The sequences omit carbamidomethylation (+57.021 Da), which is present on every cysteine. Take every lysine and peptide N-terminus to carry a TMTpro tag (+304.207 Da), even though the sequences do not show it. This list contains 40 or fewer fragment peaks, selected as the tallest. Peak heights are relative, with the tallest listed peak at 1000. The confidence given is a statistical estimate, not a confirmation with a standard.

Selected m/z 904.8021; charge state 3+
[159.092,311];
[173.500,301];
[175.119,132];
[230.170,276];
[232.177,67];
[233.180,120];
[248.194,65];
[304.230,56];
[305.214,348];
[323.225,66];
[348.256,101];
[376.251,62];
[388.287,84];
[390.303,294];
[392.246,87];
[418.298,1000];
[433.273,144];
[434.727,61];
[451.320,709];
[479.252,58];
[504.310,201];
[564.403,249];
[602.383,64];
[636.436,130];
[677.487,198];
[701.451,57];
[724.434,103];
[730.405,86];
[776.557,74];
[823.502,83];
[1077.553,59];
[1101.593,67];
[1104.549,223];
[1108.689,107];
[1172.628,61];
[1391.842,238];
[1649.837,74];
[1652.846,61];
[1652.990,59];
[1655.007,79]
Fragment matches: immonium W (159.09); cleaved tag (305.21); b1 (433.27); y1 (451.32); b2 (504.31); y2 (564.40); y3 (724.43); b4 (730.41); y4 (823.50); y6 (1101.59); b8 (1104.55); y7 (1172.63)
Top candidate: QAPESSAEWLHAYDVCLK, 99%
Calculated mass: 2711.3874 Da | Mass error: -1.1 ppm | Matched intensity: 39% | Bonds covered: 10 of 17 | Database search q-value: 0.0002

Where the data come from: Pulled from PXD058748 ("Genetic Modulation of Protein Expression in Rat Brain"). The sample was sourced from Rattus norvegicus. Sample conditions: material: whole brain. The digestion used trypsin. MS2 spectra: HCD, acquired on Orbitrap Fusion.